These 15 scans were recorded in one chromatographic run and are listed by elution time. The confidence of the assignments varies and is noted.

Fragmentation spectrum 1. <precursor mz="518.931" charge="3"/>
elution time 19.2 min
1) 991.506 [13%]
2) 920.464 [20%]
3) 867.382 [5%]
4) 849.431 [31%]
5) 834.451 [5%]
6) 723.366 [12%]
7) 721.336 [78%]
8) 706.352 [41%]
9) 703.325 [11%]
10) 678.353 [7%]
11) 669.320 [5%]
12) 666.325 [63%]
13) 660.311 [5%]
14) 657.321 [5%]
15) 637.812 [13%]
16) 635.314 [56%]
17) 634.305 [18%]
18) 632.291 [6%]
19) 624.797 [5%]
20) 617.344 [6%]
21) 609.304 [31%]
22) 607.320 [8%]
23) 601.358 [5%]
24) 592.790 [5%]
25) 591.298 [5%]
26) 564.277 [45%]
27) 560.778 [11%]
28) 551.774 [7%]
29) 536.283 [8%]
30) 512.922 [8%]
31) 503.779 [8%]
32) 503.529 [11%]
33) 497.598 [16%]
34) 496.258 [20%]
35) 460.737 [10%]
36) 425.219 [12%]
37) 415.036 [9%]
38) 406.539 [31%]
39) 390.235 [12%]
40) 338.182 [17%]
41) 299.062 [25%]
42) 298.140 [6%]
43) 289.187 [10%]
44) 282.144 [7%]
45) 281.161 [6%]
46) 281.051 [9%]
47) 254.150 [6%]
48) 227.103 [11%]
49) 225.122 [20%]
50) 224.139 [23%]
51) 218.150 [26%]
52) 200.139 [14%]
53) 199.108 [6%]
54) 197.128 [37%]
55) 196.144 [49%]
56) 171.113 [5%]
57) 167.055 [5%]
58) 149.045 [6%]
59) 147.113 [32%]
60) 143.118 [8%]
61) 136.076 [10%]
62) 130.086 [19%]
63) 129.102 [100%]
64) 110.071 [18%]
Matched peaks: none
Proposed sequence: none found

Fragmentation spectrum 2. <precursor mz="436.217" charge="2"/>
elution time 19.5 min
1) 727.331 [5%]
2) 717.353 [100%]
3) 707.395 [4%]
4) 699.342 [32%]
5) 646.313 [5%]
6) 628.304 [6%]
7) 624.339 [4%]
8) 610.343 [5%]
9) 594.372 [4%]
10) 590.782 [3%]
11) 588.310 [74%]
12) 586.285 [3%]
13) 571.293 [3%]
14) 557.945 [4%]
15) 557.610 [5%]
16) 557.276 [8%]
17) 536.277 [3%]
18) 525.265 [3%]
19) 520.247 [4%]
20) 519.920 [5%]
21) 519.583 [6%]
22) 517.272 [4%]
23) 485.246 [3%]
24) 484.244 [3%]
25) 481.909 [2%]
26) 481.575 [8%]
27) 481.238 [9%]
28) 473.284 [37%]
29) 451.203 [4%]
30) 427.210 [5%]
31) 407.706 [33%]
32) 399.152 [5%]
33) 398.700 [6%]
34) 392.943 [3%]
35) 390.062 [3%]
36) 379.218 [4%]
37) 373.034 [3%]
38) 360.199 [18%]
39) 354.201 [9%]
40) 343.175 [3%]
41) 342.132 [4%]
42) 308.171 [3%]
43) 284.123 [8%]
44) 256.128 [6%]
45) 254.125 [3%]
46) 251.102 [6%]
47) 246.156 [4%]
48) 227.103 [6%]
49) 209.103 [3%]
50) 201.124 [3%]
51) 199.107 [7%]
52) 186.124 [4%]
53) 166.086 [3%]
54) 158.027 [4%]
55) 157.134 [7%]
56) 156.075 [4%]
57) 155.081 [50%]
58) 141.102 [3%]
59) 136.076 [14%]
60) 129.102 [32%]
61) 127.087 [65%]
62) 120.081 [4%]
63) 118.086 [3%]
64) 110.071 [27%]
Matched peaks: 717.353 y6, 588.310 y5, 127.087 a2, 155.081 b2, 473.284 y4, 407.706 y7(2+), 699.342 y6-H2O, 360.199 y3, 284.123 b3, 199.107 PE-CO internal, 256.128 a3, 227.103 PE internal, 398.700 y7-H2O(2+), 399.152 b4, 427.210 p-H2O(2+), 342.132 PED internal, 246.156 y2, 343.175 y3-NH3
Proposed sequence: GPEDLNRA
Estimated confidence: 0.98
Calculated monoisotopic mass: 870.4195 Da
Organism: Homo sapiens
Order not fixed by the main ion series: R7-A8

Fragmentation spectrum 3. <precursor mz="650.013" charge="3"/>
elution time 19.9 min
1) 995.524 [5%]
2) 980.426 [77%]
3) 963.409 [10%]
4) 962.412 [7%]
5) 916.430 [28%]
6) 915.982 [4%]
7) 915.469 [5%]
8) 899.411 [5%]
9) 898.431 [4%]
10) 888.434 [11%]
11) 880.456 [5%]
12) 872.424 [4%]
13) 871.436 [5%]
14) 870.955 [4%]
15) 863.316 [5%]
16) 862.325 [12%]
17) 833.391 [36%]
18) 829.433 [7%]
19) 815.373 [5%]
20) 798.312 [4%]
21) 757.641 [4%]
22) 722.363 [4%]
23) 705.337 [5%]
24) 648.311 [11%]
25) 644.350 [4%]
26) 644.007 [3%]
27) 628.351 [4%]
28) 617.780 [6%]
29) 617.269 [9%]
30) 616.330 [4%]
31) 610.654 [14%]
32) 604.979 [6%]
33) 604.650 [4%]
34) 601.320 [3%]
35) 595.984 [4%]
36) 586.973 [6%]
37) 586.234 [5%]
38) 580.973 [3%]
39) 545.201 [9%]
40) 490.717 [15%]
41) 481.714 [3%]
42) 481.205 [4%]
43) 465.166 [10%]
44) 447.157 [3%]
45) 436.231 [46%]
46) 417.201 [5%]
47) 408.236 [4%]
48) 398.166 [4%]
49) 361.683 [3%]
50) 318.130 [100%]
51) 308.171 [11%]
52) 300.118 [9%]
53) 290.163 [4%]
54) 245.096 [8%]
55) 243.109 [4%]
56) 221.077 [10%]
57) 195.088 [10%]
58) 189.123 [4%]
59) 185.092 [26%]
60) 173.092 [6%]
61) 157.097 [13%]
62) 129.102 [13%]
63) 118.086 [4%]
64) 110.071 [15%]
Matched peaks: none
Proposed sequence: no reliable match

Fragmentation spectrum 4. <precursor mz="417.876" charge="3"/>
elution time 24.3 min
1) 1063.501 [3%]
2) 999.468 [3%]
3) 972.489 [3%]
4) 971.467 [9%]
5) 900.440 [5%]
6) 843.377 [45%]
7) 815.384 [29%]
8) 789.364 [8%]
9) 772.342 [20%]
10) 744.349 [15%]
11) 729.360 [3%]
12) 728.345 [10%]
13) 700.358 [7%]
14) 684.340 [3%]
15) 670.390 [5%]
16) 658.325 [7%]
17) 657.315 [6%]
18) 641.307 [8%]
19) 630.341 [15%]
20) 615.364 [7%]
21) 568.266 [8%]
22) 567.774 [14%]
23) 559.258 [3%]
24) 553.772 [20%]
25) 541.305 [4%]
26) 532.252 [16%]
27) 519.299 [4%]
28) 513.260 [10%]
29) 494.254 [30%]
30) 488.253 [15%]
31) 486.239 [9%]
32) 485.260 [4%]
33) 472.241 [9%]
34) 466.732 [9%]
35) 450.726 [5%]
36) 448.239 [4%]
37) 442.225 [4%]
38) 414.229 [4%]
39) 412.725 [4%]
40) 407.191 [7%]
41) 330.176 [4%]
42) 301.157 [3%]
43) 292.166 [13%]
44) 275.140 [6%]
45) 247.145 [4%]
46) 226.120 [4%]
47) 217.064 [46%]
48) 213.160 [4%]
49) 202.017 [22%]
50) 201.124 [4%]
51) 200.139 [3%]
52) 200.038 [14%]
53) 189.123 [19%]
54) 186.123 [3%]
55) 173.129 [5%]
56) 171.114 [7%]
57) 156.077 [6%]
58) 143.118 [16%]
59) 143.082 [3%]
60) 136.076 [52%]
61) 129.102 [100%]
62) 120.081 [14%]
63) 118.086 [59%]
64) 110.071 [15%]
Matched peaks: 118.086 y1, 136.076 immonium Y, 189.123 y2, 532.252 b9(2+), 630.341 y6, 567.774 b10(2+), 292.166 b2, 513.260 PRGMA internal, 466.732 b8(2+), 407.191 b3, 171.114 y2-H2O, 275.140 b2-NH3, 442.225 PRGM internal, 1063.501 b9, 559.258 b10-NH3(2+)
Proposed sequence: YKDSQPRGMAV
Estimated confidence: 0.95
Calculated monoisotopic mass: 1250.6078 Da
Organism: Homo sapiens
Order not fixed by the main ion series: Y1-K2, S4-Q5, P6-G8

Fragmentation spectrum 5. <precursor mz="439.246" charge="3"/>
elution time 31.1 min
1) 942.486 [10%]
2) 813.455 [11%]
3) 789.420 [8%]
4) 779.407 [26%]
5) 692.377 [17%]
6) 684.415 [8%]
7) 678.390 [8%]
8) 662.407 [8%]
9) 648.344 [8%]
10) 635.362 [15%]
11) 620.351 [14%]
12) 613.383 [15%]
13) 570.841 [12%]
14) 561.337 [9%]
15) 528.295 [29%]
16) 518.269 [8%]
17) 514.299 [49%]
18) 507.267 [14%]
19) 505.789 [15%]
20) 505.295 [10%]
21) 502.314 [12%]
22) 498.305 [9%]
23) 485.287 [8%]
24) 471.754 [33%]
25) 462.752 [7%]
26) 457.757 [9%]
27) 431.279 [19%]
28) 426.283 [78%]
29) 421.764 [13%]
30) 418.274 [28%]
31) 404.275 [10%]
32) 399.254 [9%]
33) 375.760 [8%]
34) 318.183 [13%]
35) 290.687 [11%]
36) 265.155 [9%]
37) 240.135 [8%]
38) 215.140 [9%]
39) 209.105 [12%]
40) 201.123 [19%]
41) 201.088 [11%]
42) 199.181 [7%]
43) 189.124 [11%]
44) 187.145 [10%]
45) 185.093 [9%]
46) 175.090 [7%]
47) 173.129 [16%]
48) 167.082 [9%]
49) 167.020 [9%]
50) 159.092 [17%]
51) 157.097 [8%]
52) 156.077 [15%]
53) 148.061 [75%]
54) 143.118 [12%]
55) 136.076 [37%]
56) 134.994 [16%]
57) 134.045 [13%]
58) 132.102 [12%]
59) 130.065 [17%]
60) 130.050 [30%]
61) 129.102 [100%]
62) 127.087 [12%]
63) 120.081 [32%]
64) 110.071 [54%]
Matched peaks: 148.061 y1, 471.754 b9(2+), 130.050 y1-H2O, 528.295 b10(2+), 201.123 b2, 173.129 a2, 613.383 b6, 813.455 b8, 684.415 b7, 485.287 b5, 462.752 b9-H2O(2+)
Proposed sequence: TVRGAKAEEILE
Estimated confidence: 0.99
Calculated monoisotopic mass: 1314.7143 Da
Organism: Homo sapiens
Order not fixed by the main ion series: T1-V2, R3-A5

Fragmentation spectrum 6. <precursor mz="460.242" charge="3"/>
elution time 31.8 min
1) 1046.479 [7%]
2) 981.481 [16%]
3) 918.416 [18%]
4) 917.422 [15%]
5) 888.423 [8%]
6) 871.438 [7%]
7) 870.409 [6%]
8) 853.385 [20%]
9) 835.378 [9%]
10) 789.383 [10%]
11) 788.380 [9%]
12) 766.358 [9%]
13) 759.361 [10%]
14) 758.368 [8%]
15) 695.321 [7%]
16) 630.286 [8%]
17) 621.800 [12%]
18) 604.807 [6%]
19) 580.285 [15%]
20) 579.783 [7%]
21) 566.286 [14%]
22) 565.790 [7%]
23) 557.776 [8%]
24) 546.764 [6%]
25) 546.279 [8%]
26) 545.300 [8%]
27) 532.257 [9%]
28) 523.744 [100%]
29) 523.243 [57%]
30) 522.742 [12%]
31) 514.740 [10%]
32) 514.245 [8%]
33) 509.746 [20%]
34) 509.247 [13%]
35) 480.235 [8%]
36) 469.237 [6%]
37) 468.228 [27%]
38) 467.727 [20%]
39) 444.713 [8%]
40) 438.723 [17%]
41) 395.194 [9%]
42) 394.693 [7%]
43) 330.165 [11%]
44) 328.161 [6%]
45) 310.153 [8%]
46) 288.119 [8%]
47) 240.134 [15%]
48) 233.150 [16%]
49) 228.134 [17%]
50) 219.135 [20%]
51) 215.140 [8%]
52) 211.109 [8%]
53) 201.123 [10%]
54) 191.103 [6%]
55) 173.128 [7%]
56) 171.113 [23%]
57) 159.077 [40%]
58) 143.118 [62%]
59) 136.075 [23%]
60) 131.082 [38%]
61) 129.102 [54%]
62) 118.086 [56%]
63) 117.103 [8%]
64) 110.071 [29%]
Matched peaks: 143.118 a2, 110.071 immonium H, 171.113 b2, 136.075 immonium Y, 853.385 y8, 981.481 y9, 532.257 y5, 835.378 y8-H2O, 766.358 y7, 310.153 y3-H2O, 514.245 y5-H2O, 695.321 y6, 328.161 y3, 604.807 y11(2+), 546.764 y10-NH3(2+), 191.103 y2
Proposed sequence: AVVQKSAYGFHTA
Estimated confidence: 0.99
Calculated monoisotopic mass: 1377.7041 Da
Organism: Homo sapiens
Order not fixed by the main ion series: A1-V2, V3-Q4, G9-F10, T12-A13

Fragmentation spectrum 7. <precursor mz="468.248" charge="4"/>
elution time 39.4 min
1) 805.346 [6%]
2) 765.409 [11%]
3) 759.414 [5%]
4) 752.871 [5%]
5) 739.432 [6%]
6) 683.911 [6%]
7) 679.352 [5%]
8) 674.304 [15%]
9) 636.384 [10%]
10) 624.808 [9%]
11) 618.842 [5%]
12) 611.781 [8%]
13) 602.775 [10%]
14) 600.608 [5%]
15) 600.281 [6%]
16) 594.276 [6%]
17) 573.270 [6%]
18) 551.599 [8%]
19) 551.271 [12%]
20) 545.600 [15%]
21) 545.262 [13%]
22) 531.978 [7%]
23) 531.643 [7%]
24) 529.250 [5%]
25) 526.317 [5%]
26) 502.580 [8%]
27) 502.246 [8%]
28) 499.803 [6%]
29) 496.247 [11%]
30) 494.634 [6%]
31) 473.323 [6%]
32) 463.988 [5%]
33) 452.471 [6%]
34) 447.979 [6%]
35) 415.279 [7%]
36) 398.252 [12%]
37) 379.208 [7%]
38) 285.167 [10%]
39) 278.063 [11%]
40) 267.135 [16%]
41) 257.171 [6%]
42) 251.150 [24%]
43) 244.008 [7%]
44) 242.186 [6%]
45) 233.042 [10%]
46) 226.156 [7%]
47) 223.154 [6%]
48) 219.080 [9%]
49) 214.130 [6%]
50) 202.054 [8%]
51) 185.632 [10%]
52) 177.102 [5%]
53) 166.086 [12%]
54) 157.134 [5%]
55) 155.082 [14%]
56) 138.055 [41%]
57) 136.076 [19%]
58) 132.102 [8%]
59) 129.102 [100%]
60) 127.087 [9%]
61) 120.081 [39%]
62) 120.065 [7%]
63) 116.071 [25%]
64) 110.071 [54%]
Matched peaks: none
Proposed sequence: unidentified

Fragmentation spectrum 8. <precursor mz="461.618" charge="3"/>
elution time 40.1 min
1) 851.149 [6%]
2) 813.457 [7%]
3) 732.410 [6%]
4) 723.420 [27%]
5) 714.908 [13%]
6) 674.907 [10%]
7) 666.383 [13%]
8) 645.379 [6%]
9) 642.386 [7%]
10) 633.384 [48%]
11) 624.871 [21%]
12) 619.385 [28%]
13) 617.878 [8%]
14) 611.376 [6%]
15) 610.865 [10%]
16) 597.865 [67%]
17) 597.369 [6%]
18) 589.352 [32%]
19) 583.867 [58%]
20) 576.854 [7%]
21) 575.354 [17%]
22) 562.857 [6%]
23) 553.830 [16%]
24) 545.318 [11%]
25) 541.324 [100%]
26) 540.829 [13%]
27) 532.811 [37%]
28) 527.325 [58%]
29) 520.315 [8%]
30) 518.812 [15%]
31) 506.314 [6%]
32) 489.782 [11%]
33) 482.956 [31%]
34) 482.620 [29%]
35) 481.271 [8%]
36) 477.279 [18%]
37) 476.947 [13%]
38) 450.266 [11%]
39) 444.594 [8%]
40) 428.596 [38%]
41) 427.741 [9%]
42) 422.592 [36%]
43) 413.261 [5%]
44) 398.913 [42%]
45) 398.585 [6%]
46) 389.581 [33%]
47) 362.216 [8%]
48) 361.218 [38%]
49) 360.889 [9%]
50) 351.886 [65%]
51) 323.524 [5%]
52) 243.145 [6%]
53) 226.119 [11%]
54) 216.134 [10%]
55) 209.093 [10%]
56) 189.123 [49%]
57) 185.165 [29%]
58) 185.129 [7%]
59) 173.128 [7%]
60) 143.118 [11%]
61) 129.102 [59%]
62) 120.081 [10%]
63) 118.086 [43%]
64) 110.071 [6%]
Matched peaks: 541.324 b9(2+), 597.865 b10(2+), 189.123 y2, 633.384 b11(2+), 118.086 y1, 532.811 b9-NH3(2+), 589.352 b10-NH3(2+), 624.871 b11-NH3(2+), 427.741 b7-NH3(2+)
Proposed sequence: ARYRPRAPIIAV
Estimated confidence: 0.75

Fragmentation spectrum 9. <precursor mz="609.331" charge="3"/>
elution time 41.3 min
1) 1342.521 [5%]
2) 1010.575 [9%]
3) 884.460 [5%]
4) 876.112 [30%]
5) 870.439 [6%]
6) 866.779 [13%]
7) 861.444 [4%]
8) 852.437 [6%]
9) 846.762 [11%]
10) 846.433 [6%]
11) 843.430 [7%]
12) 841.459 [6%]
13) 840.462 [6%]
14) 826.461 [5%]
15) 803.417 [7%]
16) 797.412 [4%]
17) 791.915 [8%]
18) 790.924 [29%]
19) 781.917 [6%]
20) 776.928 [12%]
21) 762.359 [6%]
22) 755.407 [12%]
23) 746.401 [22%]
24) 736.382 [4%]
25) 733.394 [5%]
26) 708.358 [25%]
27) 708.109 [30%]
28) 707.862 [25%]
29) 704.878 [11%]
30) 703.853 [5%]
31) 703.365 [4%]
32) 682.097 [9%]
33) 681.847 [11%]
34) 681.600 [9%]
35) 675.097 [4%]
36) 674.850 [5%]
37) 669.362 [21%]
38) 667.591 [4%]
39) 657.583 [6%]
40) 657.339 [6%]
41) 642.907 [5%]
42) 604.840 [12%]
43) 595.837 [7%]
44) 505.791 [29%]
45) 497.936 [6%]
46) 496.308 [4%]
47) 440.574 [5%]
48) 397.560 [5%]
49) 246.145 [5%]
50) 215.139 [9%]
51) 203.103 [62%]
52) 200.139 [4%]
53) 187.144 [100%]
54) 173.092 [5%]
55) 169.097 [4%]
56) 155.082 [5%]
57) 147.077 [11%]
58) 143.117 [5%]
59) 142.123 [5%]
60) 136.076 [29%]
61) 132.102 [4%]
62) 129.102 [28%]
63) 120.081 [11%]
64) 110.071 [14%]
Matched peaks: 790.924 b15(2+), 505.791 b9(2+), 746.401 b14-H2O(2+), 669.362 b12(2+), 755.407 b14(2+), 604.840 b11(2+), 147.077 y2, 704.878 b13(2+), 1010.575 b9, 595.837 b11-H2O(2+), 840.462 b16(2+), 781.917 b15-H2O(2+), 246.145 y3
Proposed sequence: RRLAPITSDPTEATAVGA
Estimated confidence: 0.90
Calculated monoisotopic mass: 1824.9694 Da
Organism: Homo sapiens
Order not fixed by the main ion series: R1-D9, P10-T11, G17-A18

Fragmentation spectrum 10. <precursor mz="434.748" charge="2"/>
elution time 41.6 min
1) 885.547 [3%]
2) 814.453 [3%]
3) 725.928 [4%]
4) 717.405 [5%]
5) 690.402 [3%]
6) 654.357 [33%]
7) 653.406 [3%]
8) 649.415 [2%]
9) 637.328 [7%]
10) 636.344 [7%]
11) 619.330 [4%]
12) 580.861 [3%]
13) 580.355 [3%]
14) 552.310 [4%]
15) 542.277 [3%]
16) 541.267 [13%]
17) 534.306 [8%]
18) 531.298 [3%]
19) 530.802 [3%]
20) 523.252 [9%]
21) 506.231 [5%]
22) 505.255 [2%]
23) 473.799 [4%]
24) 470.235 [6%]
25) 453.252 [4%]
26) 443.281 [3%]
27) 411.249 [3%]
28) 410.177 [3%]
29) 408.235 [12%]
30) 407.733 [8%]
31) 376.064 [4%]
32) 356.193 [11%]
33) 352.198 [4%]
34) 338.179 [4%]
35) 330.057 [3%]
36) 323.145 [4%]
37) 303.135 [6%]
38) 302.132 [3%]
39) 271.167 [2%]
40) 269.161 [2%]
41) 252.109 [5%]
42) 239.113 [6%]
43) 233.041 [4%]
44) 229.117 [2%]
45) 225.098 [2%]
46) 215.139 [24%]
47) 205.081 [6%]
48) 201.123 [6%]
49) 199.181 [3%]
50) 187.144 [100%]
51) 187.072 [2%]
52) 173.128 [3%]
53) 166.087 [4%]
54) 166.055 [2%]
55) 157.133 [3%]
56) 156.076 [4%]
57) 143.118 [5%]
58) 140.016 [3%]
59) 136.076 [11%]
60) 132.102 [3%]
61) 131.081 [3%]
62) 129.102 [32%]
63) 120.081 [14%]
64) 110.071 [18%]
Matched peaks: 187.144 a2, 654.357 y6, 215.139 b2, 110.071 immonium H, 541.267 y5, 356.193 y3, 636.344 y6-H2O, 637.328 y6-NH3, 201.123 y2-H2O, 470.235 y4, 252.109 NH internal, 323.145 ANH internal, 338.179 y3-H2O, 132.102 y1, 410.177 ANHS internal, 225.098 HS internal
Proposed sequence: TLLANHSL
Estimated confidence: 0.95
Calculated monoisotopic mass: 867.4814 Da
Organism: Homo sapiens
Order not fixed by the main ion series: T1-L2, H6-S7

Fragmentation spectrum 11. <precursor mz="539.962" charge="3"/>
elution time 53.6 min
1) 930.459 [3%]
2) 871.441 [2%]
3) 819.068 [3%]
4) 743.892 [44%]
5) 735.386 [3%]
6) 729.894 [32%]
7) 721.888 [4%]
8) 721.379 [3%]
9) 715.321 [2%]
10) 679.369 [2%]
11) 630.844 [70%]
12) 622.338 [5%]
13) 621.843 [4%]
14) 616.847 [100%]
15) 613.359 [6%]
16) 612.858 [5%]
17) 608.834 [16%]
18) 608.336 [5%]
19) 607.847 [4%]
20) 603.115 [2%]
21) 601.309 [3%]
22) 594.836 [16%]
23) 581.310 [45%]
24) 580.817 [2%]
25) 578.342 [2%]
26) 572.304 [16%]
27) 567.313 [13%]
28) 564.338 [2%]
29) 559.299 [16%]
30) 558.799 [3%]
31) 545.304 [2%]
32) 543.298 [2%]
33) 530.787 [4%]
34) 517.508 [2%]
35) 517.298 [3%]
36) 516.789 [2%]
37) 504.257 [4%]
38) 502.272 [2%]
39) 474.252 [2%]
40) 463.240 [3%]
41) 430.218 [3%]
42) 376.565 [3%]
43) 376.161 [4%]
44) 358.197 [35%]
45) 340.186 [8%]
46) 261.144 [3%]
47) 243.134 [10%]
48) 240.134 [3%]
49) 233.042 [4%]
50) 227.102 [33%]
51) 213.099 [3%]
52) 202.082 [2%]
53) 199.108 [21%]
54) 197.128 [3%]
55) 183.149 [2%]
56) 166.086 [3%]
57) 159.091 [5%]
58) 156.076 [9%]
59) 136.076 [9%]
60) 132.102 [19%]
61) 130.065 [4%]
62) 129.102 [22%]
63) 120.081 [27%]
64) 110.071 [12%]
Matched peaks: 630.844 b11(2+), 581.310 b10(2+), 743.892 b13(2+), 358.197 y3, 227.102 PE internal, 199.108 PE-CO internal, 132.102 y1, 572.304 b10-H2O(2+), 243.134 y2-H2O, 136.076 immonium Y, 340.186 y3-H2O, 621.843 b11-H2O(2+), 530.787 b9(2+), 930.459 b8-NH3, 261.144 y2, 197.128 VP internal, 679.369 b12(2+)
Proposed sequence: RGSQQYRALTVPEL
Estimated confidence: 0.90
Calculated monoisotopic mass: 1616.8635 Da
Order not fixed by the main ion series: R1-L9

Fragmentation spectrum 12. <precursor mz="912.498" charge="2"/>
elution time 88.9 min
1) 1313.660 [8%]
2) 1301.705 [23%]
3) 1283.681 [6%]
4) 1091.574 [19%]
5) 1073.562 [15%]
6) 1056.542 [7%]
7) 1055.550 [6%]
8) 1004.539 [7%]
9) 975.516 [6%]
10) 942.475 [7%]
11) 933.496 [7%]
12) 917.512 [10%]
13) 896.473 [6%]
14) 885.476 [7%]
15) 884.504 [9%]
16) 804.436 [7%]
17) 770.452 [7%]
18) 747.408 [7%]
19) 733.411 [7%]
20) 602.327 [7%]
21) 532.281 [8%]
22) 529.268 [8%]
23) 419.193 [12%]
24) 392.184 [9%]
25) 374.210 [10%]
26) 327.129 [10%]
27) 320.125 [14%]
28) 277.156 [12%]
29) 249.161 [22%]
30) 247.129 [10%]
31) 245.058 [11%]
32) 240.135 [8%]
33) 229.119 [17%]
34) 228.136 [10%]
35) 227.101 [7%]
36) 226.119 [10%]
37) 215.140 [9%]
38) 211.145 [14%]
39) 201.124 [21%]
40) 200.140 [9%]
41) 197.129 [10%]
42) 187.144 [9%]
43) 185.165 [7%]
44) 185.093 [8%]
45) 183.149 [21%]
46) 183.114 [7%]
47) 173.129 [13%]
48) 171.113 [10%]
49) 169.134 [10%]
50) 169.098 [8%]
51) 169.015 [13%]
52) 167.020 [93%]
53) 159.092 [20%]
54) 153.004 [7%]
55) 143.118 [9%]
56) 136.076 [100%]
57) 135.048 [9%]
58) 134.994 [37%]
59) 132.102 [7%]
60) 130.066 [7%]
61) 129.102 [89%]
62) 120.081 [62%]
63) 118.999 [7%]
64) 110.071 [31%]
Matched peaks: 136.076 immonium Y, 120.081 immonium F, 1301.705 b13, 1091.574 b11, 229.119 y2-H2O, 1073.562 b11-H2O, 320.125 b3, 419.193 b4, 374.210 PIY internal, 247.129 y2, 917.512 b9, 392.184 YID internal, 532.281 b5, 132.102 y1, 804.436 b8, 733.411 y6, 1004.539 b10, 747.408 b7
Proposed sequence: GDFVLKSGLSSPIYIDL
Estimated confidence: 0.90
Calculated monoisotopic mass: 1822.9717 Da
Organism: Homo sapiens
Order not fixed by the main ion series: G1-F3, K6-S7, P12-I13, Y14-I15

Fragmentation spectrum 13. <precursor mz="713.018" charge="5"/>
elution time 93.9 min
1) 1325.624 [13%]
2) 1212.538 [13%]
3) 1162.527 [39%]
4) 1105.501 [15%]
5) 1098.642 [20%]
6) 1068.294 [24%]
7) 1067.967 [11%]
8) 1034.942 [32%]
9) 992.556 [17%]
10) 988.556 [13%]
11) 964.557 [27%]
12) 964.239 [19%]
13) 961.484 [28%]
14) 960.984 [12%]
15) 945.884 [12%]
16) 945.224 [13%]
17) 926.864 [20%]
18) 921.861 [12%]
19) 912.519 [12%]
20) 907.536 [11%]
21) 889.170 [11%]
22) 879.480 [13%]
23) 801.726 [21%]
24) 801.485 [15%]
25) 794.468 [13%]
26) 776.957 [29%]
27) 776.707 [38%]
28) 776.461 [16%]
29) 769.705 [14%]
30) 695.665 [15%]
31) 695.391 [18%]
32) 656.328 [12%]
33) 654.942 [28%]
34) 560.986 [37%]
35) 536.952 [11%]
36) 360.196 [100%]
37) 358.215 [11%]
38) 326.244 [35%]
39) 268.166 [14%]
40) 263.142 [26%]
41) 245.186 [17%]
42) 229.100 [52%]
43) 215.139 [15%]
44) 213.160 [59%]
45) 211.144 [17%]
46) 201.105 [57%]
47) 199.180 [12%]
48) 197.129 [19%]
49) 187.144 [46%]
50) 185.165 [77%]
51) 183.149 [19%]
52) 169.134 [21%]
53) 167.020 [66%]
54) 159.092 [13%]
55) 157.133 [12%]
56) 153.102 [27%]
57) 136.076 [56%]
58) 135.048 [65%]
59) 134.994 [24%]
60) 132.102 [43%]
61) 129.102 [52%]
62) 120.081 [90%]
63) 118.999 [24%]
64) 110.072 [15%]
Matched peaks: none
Proposed sequence: not identified

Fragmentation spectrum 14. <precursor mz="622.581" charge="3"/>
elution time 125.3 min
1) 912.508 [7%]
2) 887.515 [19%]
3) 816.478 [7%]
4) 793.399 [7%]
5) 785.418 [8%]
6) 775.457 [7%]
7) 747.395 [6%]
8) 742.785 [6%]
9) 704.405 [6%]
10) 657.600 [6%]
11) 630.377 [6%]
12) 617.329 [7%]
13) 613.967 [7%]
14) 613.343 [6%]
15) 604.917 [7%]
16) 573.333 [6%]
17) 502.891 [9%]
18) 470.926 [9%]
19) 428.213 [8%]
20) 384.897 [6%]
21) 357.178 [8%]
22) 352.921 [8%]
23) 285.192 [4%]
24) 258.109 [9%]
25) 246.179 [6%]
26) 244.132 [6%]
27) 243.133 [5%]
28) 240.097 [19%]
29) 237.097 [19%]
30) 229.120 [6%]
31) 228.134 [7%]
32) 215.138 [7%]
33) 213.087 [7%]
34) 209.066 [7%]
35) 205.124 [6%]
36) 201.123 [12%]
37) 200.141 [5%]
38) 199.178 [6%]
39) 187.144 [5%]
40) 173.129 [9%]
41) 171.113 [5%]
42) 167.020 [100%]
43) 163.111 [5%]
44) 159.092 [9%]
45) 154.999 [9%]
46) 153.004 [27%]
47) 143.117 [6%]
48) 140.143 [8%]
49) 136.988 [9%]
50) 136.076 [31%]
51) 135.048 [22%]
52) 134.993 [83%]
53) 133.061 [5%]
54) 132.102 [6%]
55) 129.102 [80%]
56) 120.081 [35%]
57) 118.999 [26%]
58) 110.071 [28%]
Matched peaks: none
Proposed sequence: unidentified

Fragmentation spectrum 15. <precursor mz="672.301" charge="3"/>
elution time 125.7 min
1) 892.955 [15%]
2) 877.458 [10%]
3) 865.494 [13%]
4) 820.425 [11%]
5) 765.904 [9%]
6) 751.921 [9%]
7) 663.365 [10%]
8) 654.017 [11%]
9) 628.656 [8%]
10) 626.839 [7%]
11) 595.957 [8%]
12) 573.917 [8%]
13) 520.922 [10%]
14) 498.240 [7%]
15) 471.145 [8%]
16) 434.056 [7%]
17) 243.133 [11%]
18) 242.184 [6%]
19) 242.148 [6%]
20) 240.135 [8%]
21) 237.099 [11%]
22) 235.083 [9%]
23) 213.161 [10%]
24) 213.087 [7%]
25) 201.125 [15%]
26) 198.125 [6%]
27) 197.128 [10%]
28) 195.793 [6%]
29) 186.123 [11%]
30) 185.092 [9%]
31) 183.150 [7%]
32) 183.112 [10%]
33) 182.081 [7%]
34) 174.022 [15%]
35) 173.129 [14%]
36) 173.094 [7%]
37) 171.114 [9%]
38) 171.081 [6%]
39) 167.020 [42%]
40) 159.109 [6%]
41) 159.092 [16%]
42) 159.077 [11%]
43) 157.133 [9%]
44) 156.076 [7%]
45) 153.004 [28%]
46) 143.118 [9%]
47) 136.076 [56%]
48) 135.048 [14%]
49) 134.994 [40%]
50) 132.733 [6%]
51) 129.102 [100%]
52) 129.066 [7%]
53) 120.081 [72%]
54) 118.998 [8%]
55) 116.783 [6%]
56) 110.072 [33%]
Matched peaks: none
Proposed sequence: no confident match

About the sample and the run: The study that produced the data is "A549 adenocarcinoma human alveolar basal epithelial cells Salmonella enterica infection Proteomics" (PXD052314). Organisms in this study: Escherichia coli and Homo sapiens. The study asks whether proteasome-derived peptides act as antimicrobial defense peptides and how proteasome composition changes during bacterial infection. A549 lung epithelial cells were infected with Salmonella enterica for 1 or 4 hours in triplicate and analysed by whole-cell shotgun proteomics, peptidomics of proteasome-derived peptides (MAPP) and proteasome pull-down proteomics. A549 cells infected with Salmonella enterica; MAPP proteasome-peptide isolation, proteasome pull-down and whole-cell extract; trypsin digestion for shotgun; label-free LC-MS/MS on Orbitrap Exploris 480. The sample: strain: A549; material: cells. The peptides were analyzed without enzymatic digestion. Run on Orbitrap Exploris 480, fragmented with HCD.